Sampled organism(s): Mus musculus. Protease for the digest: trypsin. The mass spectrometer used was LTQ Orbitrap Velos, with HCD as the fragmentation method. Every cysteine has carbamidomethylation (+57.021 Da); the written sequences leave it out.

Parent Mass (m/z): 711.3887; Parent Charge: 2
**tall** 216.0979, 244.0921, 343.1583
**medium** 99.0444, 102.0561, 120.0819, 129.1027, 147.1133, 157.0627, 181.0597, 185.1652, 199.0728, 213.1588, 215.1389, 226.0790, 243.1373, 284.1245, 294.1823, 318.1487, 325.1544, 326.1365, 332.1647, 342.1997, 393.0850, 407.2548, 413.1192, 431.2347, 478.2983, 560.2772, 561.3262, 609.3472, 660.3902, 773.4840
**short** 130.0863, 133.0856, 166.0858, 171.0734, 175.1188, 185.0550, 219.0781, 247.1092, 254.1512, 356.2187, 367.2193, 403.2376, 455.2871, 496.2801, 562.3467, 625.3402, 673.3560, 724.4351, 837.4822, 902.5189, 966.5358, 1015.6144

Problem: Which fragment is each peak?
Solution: imm. E at 102.0561, imm. F at 120.0819, y1-H2O at 129.1027, y1-NH3 at 130.0863, y1 at 147.1133, internal-VL-CO at 185.1652, internal-VL at 213.1588, a2 at 216.0979, internal-M[Oxidation]A at 219.0781, b2-H2O at 226.0790, b2 at 244.0921, internal-VM[Oxidation] at 247.1092, y2 at 294.1823, internal-VM[Oxidation]A at 318.1487, b3-H2O at 325.1544, b3-NH3 at 326.1365, internal-M[Oxidation]AI at 332.1647, internal-EVL at 342.1997, b3 at 343.1583, internal-LEI at 356.2187, internal-IVM[Oxidation]A at 431.2347, internal-VLEI at 455.2871, y4 at 478.2983, y5 at 625.3402, y7 at 837.4822, y8 at 966.5358, y9-CH4SO at 1015.6144

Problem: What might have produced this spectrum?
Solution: NEVLEIVM[Oxidation]AIFK (prob. 0.99)

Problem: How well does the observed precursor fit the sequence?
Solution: Using the theoretical m/z of 711.3891, one obtains an error of -0.5 ppm.